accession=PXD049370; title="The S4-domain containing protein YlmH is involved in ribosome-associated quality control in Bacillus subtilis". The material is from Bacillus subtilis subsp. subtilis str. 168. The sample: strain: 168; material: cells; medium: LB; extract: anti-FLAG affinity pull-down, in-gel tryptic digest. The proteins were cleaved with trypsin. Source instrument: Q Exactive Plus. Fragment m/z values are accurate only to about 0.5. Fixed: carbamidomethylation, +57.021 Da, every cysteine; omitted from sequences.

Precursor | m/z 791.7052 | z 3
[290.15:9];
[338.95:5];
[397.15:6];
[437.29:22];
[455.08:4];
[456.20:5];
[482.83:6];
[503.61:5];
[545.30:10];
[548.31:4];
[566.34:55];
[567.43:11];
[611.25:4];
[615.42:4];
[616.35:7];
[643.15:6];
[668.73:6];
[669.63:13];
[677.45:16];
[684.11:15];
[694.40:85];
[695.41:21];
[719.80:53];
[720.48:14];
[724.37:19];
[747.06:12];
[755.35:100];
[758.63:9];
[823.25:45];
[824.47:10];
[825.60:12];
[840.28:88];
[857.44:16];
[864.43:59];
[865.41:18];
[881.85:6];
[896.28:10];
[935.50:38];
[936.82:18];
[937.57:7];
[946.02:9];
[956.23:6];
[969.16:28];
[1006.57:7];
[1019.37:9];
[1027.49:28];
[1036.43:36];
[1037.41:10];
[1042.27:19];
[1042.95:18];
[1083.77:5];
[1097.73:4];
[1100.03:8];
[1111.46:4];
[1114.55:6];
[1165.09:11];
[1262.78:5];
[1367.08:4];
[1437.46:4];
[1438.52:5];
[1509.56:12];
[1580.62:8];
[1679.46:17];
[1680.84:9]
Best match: DGFYQIVNVQ[Deamidated]SDAAAVQEFDR
How sure: highly likely, 85%
Other possibilities: DGFYQIVN[Deamidated]VQSDAAAVQEFDR [less likely, 10%]
Mods: deamidation on Q10 | Molecular formula: C104H153N27O37 | Error: +0.7 ppm | Bonds covered: 16 of 20 | Protein match: Small ribosomal subunit protein bS6 (rpsF, P21468) | Residues: 57-77 | Taxon: Bacillus subtilis | Measured neutral mass: 2372.094 Da | Order not shown by the fragments: D1-F3, Q10-D12
Peak identities (first sequence): 290.15 y(2), 437.29 y(3), 566.34 y(4), 694.40 y(5), 397.15 y(6)^2+, 864.43 y(7), 935.50 y(8), 1006.57 y(9), 669.63 y(12)^2+, 825.60 y(15)^2+, 881.85 y(16)^2+, 946.02 y(17)^2+, 1027.49 y(18)^2+, 611.25 b(5), 724.37 b(6), 823.25 b(7), 937.57 b(8), 1036.43 b(9), 719.80 b(13)^2+, 755.35 b(14)^2+, 1580.62 b(15), 840.28 b(16)^2+, 969.16 b(18)^2+, 1042.95 b(19)^2+, 1100.03 b(20)^2+, 548.31 y(4)-18, 567.43 y(4) 13C, 695.41 y(5) 13C, 865.41 y(7) 13C, 1037.41 b(9) 13C